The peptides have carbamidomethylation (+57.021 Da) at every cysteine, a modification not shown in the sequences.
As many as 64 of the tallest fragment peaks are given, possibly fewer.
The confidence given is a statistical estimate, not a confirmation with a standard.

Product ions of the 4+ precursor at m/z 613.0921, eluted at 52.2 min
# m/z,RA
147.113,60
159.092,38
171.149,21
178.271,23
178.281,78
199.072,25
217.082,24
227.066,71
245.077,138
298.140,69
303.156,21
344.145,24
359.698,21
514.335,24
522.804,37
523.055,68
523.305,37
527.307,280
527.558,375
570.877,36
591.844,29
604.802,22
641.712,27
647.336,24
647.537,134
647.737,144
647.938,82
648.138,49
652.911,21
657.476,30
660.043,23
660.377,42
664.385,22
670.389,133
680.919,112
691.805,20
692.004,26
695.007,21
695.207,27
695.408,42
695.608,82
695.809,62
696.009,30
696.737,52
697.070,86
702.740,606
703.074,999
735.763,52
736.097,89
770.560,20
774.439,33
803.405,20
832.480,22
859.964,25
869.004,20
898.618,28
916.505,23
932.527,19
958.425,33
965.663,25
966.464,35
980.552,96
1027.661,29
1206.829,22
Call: EDVPSERYLGYLEQLLRLKK, high
Mods: none; Elemental formula: C111H181N29O33; Theoretical neutral mass: 2448.3377 Da; Mass error: +0.7 ppm; Intensity explained: 63%; Backbone bonds with an ion: 10 of 19; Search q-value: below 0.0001; Protein: Alpha-S1-casein (CSN1S1, P02662); Protein's organism: Bos taurus; Order not fixed by the main ion series: E1-D2, S5-L9, G10-Y11, L16-K19
Explained peaks: 147.113 -> y1+, 217.082 -> a2+, 227.066 -> b2-H2O+, 245.077 -> b2+, 344.145 -> b3+, 514.335 -> y8++, 527.307 -> y17++++, 527.558 -> y17++++ iso1, 570.877 -> y9++, 657.476 -> y5+, 670.389 -> y16+++, 680.919 -> y11++, 702.740 -> y17+++, 703.074 -> y17+++ iso1, 735.763 -> y18+++, 736.097 -> y18+++ iso1, 770.560 -> y6+, 898.618 -> y7+, 958.425 -> b8-H2O+, 1027.661 -> y8+

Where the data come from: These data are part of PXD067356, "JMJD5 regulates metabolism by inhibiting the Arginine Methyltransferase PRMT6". Species listed for the study: Homo sapiens and Mus musculus. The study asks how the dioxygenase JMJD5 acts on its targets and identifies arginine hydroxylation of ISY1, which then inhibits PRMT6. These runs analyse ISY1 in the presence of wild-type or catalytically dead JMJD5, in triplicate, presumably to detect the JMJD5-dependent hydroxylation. Experimental condition: genotype: JMJD5 wild type. Digestion of the proteins employed trypsin. Measured on Orbitrap Fusion Lumos (HCD).